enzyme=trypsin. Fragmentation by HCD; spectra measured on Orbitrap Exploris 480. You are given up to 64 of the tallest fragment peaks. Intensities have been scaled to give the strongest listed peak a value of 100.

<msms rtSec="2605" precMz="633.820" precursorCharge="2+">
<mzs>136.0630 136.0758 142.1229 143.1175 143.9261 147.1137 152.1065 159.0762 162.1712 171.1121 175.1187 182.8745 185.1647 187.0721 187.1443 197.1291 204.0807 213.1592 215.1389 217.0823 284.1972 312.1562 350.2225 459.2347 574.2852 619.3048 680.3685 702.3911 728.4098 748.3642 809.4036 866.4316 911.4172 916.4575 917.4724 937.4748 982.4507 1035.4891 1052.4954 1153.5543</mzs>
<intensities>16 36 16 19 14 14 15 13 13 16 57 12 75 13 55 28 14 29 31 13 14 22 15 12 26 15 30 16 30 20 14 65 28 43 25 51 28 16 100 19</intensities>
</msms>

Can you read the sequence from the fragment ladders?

The precursor ion at m/z 633.820 carries charge 2+, so its neutral mass is 1265.625 Da.

We read the y series from the C-terminus, starting from water plus a proton (19.018):
y1 175.1187: +156.1009 = R
y(n) 680.3685: +505.2498 = a gap, left open
y(n) 809.4036: +129.0351 = E
y(n) 866.4316: +57.0280 = G
y(n) 937.4748: +71.0432 = A
y(n) 1052.4954: +115.0206 = D
y(n) 1153.5543: +101.0589 = T
Delta mass, final y ion to intact peptide (MH+): 113.08 = L/I

The steps fix LTDAGE[505.2498]R, where a mass stands for residues that they leave open. L stands for leucine or isoleucine, which have the same mass.

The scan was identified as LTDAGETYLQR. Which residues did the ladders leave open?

505.2498: TYLQ, 505.254 by calculation
The peptide's calculated mass is 1265.625 Da.

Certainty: 99%
Fragment matches: y9 = 1052.4954; y7 = 866.4316; y1 = 175.1187; a2 = 187.1443; y8 = 937.4748; immonium Y = 136.0758; b2 = 215.1389; y5 = 680.3685; b2-H2O = 197.1291; b3-H2O = 312.1562; y10 = 1153.5543; y9-NH3 = 1035.4891; y6 = 809.4036; internal-TD = 217.0823; internal-DA = 187.0721; internal-DA-CO = 159.0762